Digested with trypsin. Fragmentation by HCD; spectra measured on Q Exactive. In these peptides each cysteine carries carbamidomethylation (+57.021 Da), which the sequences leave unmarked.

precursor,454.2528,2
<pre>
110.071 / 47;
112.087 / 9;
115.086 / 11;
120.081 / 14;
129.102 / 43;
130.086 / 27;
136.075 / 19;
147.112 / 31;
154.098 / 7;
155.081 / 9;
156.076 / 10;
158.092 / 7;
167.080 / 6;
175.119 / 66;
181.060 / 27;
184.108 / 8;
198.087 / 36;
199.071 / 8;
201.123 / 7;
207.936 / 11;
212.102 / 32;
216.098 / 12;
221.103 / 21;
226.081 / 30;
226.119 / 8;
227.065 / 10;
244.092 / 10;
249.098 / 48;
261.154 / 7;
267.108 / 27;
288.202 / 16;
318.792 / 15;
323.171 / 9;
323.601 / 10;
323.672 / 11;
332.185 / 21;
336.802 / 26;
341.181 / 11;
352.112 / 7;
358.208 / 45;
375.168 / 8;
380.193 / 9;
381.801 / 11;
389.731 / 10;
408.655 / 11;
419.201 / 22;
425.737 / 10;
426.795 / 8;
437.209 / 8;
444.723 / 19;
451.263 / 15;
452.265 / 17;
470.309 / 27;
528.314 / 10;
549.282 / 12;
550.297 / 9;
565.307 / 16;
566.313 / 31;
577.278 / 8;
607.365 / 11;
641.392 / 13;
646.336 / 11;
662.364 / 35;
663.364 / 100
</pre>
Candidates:
#1 EHLGLPNK: near certain
Calculated mass: 906.4923 Da
Precursor mass error: -1.4 ppm
Matched intensity: 30%
Bond coverage: 7 of 7
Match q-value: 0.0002
Neutral mass: 906.491 Da
Identified fragments:
147.11 y1
261.15 y2
358.21 y3
528.31 y5
641.39 y6
389.73 y7 2+
267.11 b2
380.19 b3
437.21 b4
550.30 b5
129.10 y1-H2O
130.09 y1-NH3
341.18 y3-NH3
249.10 b2-H2O
419.20 b4-H2O
110.07 Imm-H